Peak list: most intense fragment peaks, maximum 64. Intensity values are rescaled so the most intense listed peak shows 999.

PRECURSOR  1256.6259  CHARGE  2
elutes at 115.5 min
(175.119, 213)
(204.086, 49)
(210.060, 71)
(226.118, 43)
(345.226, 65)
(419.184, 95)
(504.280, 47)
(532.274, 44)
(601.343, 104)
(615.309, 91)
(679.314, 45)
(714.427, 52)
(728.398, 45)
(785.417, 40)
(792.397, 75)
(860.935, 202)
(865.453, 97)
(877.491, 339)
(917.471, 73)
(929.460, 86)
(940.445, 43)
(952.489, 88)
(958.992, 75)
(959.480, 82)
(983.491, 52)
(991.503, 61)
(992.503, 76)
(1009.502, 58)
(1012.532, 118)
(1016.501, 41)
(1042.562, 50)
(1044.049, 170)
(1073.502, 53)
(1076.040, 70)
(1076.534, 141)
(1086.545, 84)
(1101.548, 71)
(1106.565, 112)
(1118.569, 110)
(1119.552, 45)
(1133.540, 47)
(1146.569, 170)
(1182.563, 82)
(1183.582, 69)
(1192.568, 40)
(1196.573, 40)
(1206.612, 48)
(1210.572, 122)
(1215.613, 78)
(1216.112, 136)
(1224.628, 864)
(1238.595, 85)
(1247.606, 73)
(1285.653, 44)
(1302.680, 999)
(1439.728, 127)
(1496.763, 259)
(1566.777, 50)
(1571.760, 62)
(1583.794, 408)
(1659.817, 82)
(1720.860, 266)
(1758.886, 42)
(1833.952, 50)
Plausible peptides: {"FVDGLM(+15.99)IHSGHPVNDYIQQAVR": "99%"}
Share of listed intensity explained: 75%
Bonds covered: 16 of 21
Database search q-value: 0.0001
Protein match: Small ribosomal subunit protein uS3 (rps-3, P48152)
Position in protein: 154-175
Protein's organism: Caenorhabditis elegans
Measured neutral mass: 2511.237 Da
Residues the ladder does not order: F1-V2, G4-L5, P12-V13, A20-V21
Labelled peaks: y_1 at 175.119 | y_3 at 345.226 | a_5 at 504.280 | b_5 at 532.274 | y_5 at 601.343 | b_6 at 679.314 | y_6 at 714.427 | b_7-64 at 728.398 | b_7 at 792.397 | y_15^2+ at 860.935 | b_8-64 at 865.453 | y_7 at 877.491 | y_16^2+ at 917.471 | b_8 at 929.460 | b_9-64 at 952.489 | y_8 at 992.503 | b_9 at 1016.501 | y_19-64^2+ at 1044.049 | b_10 at 1073.502 | y_19^2+ at 1076.040 | y_19^2+ M+1 at 1076.534 | y_9 at 1106.565 | y_20^2+ at 1133.540 | b_11-64 at 1146.569 | b_11-18 at 1192.568 | b_11 at 1210.572 | precursor-64^2+ at 1224.628 | precursor-18^2+ at 1247.606 | y_11-17 at 1285.653 | y_11 at 1302.680 | y_12 at 1439.728 | y_13 at 1496.763 | y_14-17 at 1566.777 | b_15-64 at 1571.760 | y_14 at 1583.794 | y_15 at 1720.860 | y_16 at 1833.952

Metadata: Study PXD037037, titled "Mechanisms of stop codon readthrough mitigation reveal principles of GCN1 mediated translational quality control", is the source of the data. Species listed for the study: Caenorhabditis elegans and Homo sapiens. For digestion, trypsin was used. Acquired on Q Exactive HF with HCD.